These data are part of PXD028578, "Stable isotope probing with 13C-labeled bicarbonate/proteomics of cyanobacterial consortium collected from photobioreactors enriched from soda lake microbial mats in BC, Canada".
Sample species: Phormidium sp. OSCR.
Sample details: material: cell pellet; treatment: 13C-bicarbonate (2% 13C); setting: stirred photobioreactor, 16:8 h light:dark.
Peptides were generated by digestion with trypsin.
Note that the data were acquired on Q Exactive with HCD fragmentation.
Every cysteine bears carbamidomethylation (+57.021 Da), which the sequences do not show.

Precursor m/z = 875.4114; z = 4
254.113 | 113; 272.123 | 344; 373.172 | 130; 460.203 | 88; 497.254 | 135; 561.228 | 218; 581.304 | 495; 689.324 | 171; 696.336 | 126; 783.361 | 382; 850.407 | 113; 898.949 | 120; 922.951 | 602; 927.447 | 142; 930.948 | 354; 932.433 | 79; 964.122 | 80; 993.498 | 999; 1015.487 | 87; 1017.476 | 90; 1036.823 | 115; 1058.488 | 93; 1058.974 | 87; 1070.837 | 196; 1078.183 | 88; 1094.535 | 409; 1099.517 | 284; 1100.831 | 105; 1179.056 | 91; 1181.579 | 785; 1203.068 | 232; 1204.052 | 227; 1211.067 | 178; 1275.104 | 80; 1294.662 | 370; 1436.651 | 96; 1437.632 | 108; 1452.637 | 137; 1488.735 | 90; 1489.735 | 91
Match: TTSTSNQMVKPYQGDPQM(+15.99)GHLSTPISDSAFTR
Estimated confidence: likely, 70%
Competing matches: TTSTSNQM(+15.99)VKPYQGDPQMGHLSTPISDSAFTR (unlikely, 20%)
The fragments leave the site open.
Neutral mass: 3497.616 Da
Assignments (top candidate): y5 = 581.304; y6 = 696.336; y7 = 783.361; y9 = 993.498; y9^2 = 497.254; y10 = 1094.535; y11 = 1181.579; y12 = 1294.662; y14 = 1488.735; y17^2 = 930.948; y22^2 = 1211.067; y23^2 = 1275.104; y23^3 = 850.407; y28^3 = 1036.823; y30^3 = 1099.517; b17^2 = 932.433; y17-CH4SO^2 = 898.949; y22-CH4SO^2 = 1179.056; b3-H2O = 272.123; b4-H2O = 373.172; b5-H2O = 460.203; int(PYQGD) = 561.228; y14 M+1 = 1489.735